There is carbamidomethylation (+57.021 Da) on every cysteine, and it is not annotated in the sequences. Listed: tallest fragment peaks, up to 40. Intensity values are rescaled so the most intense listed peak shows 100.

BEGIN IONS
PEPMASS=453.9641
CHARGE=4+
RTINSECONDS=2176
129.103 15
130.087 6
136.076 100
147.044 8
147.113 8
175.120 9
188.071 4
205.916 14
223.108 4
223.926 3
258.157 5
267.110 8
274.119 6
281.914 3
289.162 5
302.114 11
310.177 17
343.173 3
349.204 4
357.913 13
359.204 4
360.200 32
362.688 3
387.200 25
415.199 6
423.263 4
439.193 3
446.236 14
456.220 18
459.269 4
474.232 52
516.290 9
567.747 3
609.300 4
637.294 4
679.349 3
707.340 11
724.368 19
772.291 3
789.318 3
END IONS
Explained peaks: [(175.12, "y1"), (289.16, "y2"), (360.20, "y3"), (459.27, "y4"), (516.29, "y5"), (679.35, "y6"), (267.11, "b2"), (439.19, "b4"), (772.29, "b7"), (567.75, "b10²⁺"), (343.17, "y3-NH3"), (136.08, "imm. Y")]
Top candidate: HETASMDKFSYGVANR
P(correct): 0.99
Other contenders: -
PTMs: none

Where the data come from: Sample origin: Ectocarpus siliculosus. Proteins were subjected to digestion with trypsin. Peptides were fragmented with HCD and the spectra were recorded on Q Exactive HF-X.